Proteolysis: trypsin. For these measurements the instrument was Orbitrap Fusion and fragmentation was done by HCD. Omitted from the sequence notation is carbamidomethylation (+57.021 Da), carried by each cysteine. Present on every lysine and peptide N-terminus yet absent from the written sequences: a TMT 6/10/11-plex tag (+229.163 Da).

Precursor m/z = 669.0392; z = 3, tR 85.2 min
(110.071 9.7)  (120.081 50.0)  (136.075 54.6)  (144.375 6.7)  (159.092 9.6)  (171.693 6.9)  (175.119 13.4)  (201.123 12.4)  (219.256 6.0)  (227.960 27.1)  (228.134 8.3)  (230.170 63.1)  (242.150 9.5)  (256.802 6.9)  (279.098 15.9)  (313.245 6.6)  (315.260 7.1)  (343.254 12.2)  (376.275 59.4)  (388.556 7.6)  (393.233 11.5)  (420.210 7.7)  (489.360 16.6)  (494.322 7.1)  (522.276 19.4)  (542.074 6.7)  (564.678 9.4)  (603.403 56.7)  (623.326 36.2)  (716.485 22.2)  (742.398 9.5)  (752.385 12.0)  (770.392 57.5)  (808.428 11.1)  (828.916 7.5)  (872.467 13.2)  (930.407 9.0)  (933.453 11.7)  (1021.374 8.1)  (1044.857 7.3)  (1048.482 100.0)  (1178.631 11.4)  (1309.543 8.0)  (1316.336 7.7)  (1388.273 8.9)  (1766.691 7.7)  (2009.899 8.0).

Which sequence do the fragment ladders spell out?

For the precursor at m/z 669.0392 in charge state 3+, the neutral mass is 2004.096 Da.

For the y series, read from the C-terminus and start from water plus a proton (19.018):
y1 376.275: +357.257 = K(+229.16)
y2 489.360: +113.085 = L/I
y3 603.403: +114.043 = N
y4 716.485: +113.082 = L/I
Difference between MH+ and the last y ion: 1288.62 = a stretch that the mass alone does not identify

b series from the N-terminal end, starting value H+ (1.007):
b1 393.233: +392.226 = Y with the terminal +229.16
b2 522.276: +129.043 = E
b3 623.326: +101.050 = T
b4 770.392: +147.066 = F
b5 933.453: +163.061 = Y
b6 1048.482: +115.029 = D

Across the two ladders, b 1048.482 to the complement of y 716.485: 241.14 = a gap (could be L/I + Q, in either order)

That gives YETFYD[241.14]LNLK; these steps do not settle the rest. Each L may be isoleucine.

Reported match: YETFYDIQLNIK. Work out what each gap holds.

241.14 = IQ (calculated 241.143)
Total: 2004.097 Da calculated, 2004.096 Da from the precursor.

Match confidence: 99%
Annotated peaks: 120.081 -> imm F, 136.075 -> imm Y, 228.134 -> int(LN), 230.170 -> cleaved tag, 242.150 -> int(IQ), 279.098 -> int(YD), 376.275 -> y(1), 393.233 -> b(1), 489.360 -> y(2), 522.276 -> b(2), 603.403 -> y(3), 623.326 -> b(3), 716.485 -> y(4), 742.398 -> a(4), 752.385 -> b(4)-H2O, 770.392 -> b(4), 933.453 -> b(5), 1048.482 -> b(6)